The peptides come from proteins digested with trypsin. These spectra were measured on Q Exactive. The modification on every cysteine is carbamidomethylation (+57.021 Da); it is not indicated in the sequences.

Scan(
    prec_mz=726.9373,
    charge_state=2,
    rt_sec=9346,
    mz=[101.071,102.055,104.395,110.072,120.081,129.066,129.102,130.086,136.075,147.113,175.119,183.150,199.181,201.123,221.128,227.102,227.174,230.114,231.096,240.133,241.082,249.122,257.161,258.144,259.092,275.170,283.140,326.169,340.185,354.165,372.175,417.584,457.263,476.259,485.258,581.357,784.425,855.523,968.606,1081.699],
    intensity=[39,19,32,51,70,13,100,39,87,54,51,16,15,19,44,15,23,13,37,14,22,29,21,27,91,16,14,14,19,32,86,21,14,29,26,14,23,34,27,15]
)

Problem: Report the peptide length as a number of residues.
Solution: 12 residues.

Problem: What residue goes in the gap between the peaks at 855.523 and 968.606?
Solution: A residue mass of 113.084, that of leucine or isoleucine (L/I), matches the observed gap of 113.083.

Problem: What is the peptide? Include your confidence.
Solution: EELLIKPELLQK
Confidence in the match: 0.99

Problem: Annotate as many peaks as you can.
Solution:
  101.071 immonium Q
  102.055 a1
  129.102 y1-H2O
  130.086 y1-NH3
  147.113 y1
  231.096 a2
  241.082 b2-H2O
  257.161 y2-H2O
  258.144 y2-NH3
  259.092 b2
  275.170 y2
  340.185 int PEL
  354.165 b3-H2O
  372.175 b3
  457.263 a4
  485.258 b4
  855.523 y7
  968.606 y8
  1081.699 y9

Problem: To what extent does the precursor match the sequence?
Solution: Expected m/z 726.9372; deviation +0.1 ppm.

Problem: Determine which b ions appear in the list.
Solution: b2, b3 and b4.